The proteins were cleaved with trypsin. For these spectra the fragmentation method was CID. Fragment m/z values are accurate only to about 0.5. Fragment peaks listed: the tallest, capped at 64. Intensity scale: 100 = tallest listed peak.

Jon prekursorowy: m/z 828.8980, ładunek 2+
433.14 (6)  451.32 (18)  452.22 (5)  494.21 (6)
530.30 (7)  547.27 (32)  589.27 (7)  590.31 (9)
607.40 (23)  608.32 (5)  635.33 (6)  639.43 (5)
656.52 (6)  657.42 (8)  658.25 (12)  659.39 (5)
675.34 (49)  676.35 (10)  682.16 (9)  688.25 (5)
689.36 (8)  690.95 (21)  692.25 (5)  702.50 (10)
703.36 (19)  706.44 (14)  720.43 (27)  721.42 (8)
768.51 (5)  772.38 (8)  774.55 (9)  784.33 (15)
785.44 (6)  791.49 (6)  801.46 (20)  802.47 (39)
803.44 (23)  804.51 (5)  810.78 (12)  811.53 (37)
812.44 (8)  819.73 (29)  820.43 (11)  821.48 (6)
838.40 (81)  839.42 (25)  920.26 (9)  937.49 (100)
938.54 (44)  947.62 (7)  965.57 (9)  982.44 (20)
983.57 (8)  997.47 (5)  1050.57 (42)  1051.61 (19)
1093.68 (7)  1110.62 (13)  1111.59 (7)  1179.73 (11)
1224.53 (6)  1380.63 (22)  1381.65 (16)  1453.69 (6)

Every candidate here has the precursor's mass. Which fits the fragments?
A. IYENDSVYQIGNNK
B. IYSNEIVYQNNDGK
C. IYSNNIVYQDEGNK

Candidate B, IYSNEIVYQNNDGK. Looking at matched b and y ions, we get 5 for A, 18 for B and 6 for C.

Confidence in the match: confident
Marked peaks:
y8 937.49
y7 838.40
y6 675.34
y8 13C 938.54
y9 1050.57
b7-NH3 802.47
y5 547.27
b6 720.43
y7 13C 839.42
b7-NH3 13C 803.44
b5 607.40
y12 1380.63
y12^2+ 690.95
b7-H2O 801.46
b8 982.44
y9 13C 1051.61
b6-NH3 703.36
y12 13C 1381.65
b9 1110.62
y6-NH3 658.25
y10 1179.73
y6 13C 676.35
b6-H2O 702.50
b5-NH3 590.31
b8-NH3 965.57
y13^2+ 772.38
b8 13C 983.57
b6 13C 721.42
y6-H2O 657.42
y5-NH3 530.30
b5-H2O 589.27
b9-NH3 1093.68
b9 13C 1111.59
a7 791.49
y4 433.14
b12 1453.69
b10 1224.53
y6-NH3 13C 659.39
b5 13C 608.32